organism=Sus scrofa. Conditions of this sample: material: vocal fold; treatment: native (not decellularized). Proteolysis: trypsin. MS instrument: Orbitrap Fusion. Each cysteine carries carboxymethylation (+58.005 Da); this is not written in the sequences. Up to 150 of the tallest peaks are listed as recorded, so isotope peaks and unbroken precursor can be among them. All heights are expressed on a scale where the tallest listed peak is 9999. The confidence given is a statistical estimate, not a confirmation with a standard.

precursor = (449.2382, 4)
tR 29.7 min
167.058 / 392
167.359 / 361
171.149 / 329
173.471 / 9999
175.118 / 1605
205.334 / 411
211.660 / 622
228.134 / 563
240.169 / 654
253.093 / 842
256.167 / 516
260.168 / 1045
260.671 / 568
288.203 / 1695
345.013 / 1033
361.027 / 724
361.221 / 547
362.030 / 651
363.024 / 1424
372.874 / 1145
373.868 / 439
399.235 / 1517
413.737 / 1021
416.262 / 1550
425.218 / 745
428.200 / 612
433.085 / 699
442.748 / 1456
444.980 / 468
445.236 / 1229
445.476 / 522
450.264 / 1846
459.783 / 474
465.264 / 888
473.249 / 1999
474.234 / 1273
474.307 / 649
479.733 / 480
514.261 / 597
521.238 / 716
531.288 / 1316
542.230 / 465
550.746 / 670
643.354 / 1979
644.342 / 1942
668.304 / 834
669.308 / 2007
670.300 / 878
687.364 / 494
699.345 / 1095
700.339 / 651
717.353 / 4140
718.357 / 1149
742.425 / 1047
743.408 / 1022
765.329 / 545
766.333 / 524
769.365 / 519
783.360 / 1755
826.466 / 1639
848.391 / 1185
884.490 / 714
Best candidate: KKPLNIDHMGEDQLR
Certainty: 0.99
Other candidates: -
PTMs: none
Error: -1.0 ppm
Intensity explained: 28%
Cleavages seen: 8 of 14
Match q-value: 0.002
Protein: Troponin T, slow skeletal muscle (TNNT1, Q75ZZ6)
Position in protein: 190-204
Taxon: Sus scrofa
Observed mass: 1792.924 Da
What each peak is:
| m/z | ion |
|---|---|
| 175.118 | y1 |
| 288.203 | y2 |
| 416.262 | y3 |
| 531.288 | y4 |
| 717.353 | y6 |
| 848.391 | y7 |
| 550.746 | y9^2 |
| 769.365 | y13^2 |
| 399.235 | y3-NH3 |
| 514.261 | y4-NH3 |
| 699.345 | y6-H2O |
| 542.230 | y9-NH3^2 |
| 240.169 | b2-NH3 |
| 465.264 | b8-NH3^2 |
| 444.980 | precursor-NH3^4 |
| 718.357 | y6 M+1 |